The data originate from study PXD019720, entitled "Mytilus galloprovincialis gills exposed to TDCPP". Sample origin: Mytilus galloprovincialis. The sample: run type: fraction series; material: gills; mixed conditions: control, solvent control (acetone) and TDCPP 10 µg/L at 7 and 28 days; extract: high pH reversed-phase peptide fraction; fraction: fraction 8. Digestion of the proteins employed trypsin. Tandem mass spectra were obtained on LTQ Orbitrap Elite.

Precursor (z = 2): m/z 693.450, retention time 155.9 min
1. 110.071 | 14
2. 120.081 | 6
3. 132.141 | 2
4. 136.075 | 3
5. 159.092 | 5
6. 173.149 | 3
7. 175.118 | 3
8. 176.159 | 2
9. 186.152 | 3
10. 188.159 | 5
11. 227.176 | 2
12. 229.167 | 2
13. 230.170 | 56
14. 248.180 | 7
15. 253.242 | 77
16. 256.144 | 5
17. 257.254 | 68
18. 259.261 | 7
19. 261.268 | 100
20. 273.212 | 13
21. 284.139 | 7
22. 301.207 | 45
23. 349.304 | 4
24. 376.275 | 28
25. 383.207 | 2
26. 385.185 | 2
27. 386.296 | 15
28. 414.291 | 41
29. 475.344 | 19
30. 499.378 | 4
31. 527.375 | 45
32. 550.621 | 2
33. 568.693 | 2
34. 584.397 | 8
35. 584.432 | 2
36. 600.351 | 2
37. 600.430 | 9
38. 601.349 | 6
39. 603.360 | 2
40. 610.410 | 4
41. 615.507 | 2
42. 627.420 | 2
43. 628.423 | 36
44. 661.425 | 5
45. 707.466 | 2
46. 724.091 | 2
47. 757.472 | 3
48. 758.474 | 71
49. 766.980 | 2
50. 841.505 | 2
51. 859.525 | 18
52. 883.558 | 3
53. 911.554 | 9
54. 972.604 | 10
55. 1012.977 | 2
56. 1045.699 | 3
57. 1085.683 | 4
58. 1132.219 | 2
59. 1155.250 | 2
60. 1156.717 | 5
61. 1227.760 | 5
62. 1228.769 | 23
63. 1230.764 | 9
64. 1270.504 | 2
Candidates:
  [TMT6plex]-AILTPWVK[TMT6plex] (very high)
Modified residues: a TMT 6/10/11-plex tag on the N-terminus and a TMT 6/10/11-plex tag on K8
Calculated mass: 1384.8848 Da
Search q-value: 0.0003
Fragment matches:
376.28,y1 +K[TMT6plex]
475.34,y2 +V
661.43,y3 +W
758.47,y4 +P
859.53,y5 +T
972.60,y6 +L
1085.68,y7 +I
301.21,b1 +[TMT6plex]-A
414.29,b2 +I
527.38,b3 +L
628.42,b4 +T
911.55,b6 +PW
841.51,y5-H2O
610.41,b4-H2O
707.47,b5-H2O
273.21,a1
386.30,a2
499.38,a3
600.43,a4
883.56,a6
227.18,internal IL
256.14,internal PW-CO
284.14,internal PW
383.21,internal PWV
385.19,internal TPW
159.09,imm. W
230.17,tag ion